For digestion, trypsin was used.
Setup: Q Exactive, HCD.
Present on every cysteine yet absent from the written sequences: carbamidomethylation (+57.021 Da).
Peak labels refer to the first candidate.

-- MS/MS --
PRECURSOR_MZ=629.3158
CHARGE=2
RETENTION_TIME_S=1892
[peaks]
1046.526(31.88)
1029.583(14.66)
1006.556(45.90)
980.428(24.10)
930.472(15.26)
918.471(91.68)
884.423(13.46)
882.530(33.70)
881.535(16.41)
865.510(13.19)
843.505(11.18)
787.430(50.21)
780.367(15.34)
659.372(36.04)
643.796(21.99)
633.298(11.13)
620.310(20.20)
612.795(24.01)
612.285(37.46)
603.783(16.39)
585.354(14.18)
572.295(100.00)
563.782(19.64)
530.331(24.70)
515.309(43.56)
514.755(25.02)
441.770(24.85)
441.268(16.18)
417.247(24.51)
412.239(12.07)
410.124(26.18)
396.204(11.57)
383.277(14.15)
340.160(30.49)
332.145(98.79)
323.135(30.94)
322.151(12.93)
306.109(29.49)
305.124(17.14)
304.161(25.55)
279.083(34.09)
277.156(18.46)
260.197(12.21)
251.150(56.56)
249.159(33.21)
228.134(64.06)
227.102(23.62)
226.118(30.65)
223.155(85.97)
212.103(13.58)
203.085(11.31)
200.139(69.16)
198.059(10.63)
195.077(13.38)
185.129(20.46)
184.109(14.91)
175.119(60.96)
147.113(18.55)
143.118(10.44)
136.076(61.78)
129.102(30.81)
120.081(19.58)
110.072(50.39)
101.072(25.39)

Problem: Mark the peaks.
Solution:
ion	m/z
Imm-Q	101.072
y1	175.119
a2	184.109
b2-17	195.077
b2	212.103
y2	304.161
b3-18	322.151
b3-17	323.135
b3	340.160
y3	417.247
y4	530.331
y9-17^2	563.782
y9^2	572.295
precursor-18^2	620.310
y5	659.372
y6	787.430
y7	918.471
y8	1046.526

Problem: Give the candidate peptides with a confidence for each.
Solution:
1. NPQMQELIER, 99%

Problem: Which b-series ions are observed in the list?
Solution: b2 and b3.

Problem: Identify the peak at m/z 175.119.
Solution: m/z 175.119 is identified as y1, representing the last residue (R), charge 1+.

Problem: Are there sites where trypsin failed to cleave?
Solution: None present.

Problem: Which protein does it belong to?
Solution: Ubiquilin-like protein (PSYICH_LOCUS10759, A0A9P0GEU7), residues 265 to 274.